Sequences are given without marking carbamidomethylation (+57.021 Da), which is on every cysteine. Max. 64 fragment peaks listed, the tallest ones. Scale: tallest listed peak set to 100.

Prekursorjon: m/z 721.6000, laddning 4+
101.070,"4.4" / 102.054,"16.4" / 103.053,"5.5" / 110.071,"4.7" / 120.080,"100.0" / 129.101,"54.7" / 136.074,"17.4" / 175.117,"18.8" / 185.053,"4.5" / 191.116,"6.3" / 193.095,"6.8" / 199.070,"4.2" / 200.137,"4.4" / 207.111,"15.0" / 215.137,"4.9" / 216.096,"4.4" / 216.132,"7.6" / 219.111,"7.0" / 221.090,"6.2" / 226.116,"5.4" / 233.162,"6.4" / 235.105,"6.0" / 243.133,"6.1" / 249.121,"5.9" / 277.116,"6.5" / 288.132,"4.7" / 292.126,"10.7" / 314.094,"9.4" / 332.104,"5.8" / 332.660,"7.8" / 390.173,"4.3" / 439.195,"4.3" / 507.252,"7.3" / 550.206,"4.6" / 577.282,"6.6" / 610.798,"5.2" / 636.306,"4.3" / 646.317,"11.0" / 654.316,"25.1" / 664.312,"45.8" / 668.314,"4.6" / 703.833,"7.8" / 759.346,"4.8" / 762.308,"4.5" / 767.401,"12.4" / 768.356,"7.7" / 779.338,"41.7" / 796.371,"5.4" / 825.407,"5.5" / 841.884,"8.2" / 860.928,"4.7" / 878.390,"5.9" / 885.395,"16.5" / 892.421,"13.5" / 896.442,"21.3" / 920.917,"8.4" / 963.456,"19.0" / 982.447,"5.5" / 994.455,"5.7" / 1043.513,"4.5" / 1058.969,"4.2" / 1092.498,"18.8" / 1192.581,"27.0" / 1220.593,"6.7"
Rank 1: SKGYAFIEFASFEDAKEALN(+0.98)SCNKR (firm)
Chemical formula: C127H191N33O42S | Monoisotopic mass: 2882.3545 Da | Mass error: +5.7 ppm | Protein match: Nucleolin (NCL, P19338) | Residues: 522-546 | Observed mass: 2882.371 Da | Order taken from the database: S1-K2, G3-A5, C22-K24
Fragment annotation: 102.054 (Imm-E) | 120.080 (Imm-F) | 136.074 (Imm-Y) | 175.117 (y1) | 191.116 (AF-CO internal) | 193.095 (GY-CO internal) | 200.137 (AK internal) | 207.111 (YA-CO internal) | 215.137 (IE-CO internal) | 216.132 (b2) | 219.111 (AF internal) | 221.090 (GY internal) | 235.105 (YA internal) | 243.133 (IE internal) | 249.121 (EF-CO internal) | 277.116 (EF internal) | 292.126 (GYA internal) | 332.660 (y5²⁺) | 390.173 (y6²⁺) | 439.195 (GYAF internal) | 507.252 (b5) | 577.282 (y4) | 610.798 (y10²⁺) | 636.306 (b6-H2O) | 646.317 (y11²⁺) | 654.316 (b6) | 664.312 (y5) | 703.833 (y12²⁺) | 759.346 (y13-H2O²⁺) | 762.308 (y6-NH3) | 767.401 (b7) | 768.356 (y13²⁺) | 779.338 (y6) | 841.884 (y14²⁺) | 885.395 (y15²⁺) | 892.421 (y7) | 896.442 (b8) | 920.917 (y16²⁺) | 963.456 (y8) | 994.455 (y17²⁺) | 1043.513 (b9) | 1058.969 (y18²⁺) | 1092.498 (y9) | 1220.593 (y10)

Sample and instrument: The sample was prepared from Homo sapiens. The sample: strain: HUVEC (primary human umbilical vein endothelial cells); material: endothelial cells; treatment: interleukin 1-beta; extract: nuclear protein fraction; method: label-free DDA, Q Exactive. Peptides were generated by digestion with trypsin. The method of fragmentation was HCD.